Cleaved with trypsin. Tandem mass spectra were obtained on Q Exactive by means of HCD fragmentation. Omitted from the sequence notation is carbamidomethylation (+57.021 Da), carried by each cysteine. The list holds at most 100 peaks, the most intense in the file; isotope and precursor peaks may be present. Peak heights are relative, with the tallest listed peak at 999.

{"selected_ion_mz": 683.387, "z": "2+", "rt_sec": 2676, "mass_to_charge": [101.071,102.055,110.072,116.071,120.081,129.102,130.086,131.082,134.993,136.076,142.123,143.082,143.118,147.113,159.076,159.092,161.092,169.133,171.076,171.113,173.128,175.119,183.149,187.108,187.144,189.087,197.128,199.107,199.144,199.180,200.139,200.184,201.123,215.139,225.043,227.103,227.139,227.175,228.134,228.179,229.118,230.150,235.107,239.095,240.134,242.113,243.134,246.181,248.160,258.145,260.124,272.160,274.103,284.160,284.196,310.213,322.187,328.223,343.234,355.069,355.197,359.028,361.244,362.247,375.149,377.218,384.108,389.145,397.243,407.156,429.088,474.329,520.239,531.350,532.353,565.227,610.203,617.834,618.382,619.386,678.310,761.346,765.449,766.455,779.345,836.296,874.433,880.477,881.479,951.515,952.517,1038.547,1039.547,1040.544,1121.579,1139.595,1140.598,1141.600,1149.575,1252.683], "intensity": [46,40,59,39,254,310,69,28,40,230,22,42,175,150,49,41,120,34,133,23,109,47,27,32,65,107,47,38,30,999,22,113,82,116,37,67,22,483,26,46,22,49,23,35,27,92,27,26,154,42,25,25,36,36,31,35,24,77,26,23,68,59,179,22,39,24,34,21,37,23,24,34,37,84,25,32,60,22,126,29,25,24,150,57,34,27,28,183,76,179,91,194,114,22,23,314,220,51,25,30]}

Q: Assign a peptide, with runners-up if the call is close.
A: LLTSADFSGILTK, probability 0.99

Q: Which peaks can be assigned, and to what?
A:
mz,ion
147.113,y1
248.160,y2
361.244,y3
474.329,y4
531.350,y5
618.382,y6
765.449,y7
880.477,y8
951.515,y9
1038.547,y10
1139.595,y11
1252.683,y12
227.175,b2
328.223,b3
129.102,y1-H2O
130.086,y1-NH3
230.150,y2-H2O
343.234,y3-H2O
1121.579,y11-H2O
617.834,y12-H2O 2+
310.213,b3-H2O
397.243,b4-H2O
874.433,b9-H2O
199.180,a2
131.082,int(SA-CO)
143.118,int(GI-CO)
159.076,int(SA)
161.092,int(TS-CO)
171.076,int(TS-H2O)
171.113,int(GI)
187.144,int(LT-CO)
189.087,int(TS)
197.128,int(LT-H2O)
215.139,int(LT)
235.107,int(FS)
240.134,int(SGI-H2O)
242.113,int(TSA-H2O)
258.145,int(SGI)
260.124,int(TSA)
274.103,int(SAD)
284.196,int(GIL)
375.149,int(TSAD)
407.156,int(DFSG)
120.081,F immonium
200.184,a2 iso1
228.179,b2 iso1
362.247,y3 iso1
532.353,y5 iso1
619.386,y6 iso1
766.455,y7 iso1
881.479,y8 iso1
952.517,y9 iso1
1039.547,y10 iso1
1040.544,y10 iso2
1140.598,y11 iso1
1141.600,y11 iso2